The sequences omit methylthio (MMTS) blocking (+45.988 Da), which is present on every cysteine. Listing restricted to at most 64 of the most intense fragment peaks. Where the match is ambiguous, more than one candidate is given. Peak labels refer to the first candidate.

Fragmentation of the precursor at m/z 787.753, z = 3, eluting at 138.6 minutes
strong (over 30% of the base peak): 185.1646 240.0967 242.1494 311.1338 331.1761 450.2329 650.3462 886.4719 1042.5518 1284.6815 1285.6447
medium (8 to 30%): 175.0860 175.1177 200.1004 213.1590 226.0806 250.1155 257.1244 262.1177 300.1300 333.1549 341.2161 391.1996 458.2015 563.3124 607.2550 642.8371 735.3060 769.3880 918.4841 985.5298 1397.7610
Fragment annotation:
* 450.2329 = y_3 +TW[Oxidation]K
* 563.3124 = y_4 +I
* 650.3462 = y_5 +S
* 886.4719 = y_7 +VH
* 985.5298 = y_8 +V
* 1042.5518 = y_9 +G
* 1284.6815 = y_11 +NQ
* 642.8371 = y_11++
* 1397.7610 = y_12 +L
* 213.1590 = b_2 +VL
* 341.2161 = b_3 +Q
* 331.1761 = y_2-H2O
* 769.3880 = y_6-H2O
* 185.1646 = a_2
* 200.1004 = internal QA
* 242.1494 = internal LQ
* 257.1244 = internal QQ
* 262.1177 = internal FN
* 300.1300 = internal NQG
* 333.1549 = internal AFN
Candidate: VLQQAFNYLNQGVVHSITW[Oxidation]K (confidence 75%)

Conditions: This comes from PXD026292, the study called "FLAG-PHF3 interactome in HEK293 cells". The material is from Homo sapiens. Protein digestion was performed with trypsin. MS/MS on Q Exactive, fragmentation by HCD.